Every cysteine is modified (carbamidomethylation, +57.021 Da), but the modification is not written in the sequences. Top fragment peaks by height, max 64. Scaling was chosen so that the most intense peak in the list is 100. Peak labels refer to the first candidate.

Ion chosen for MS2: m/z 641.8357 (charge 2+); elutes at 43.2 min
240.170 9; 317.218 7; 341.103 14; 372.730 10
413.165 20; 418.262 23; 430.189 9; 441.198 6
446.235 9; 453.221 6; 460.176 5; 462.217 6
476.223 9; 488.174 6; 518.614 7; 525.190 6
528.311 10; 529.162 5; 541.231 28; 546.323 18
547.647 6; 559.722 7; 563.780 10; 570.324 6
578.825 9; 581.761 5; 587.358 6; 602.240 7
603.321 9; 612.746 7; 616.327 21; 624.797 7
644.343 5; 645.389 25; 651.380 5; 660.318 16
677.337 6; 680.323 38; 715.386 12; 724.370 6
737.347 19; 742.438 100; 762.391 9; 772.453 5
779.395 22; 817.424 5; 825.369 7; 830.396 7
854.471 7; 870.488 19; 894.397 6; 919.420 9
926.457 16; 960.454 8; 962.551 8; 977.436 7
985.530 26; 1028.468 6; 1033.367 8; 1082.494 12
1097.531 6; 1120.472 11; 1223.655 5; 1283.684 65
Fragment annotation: y3+ = 317.218 | y4+ = 418.262 | y5+ = 546.323 | y6+ = 645.389 | y7+ = 742.438 | y8+ = 870.488 | y9+ = 985.530 | b4+ = 413.165 | b5+ = 541.231 | b7+ = 737.347 | y5-H2O+ = 528.311 | int. SVDQ = 430.189
Suggested sequence: (pyro)-QSVDQPVQTGLK (confidence 99%)
Modified residues: cyclisation to pyroglutamate on the N-terminus | Chemical formula: C55H91N15O20 | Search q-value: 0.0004 | Order not fixed by the main ion series: Q1-V3, G10-K12

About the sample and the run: Digest: trypsin. MS/MS acquired on timsTOF Pro.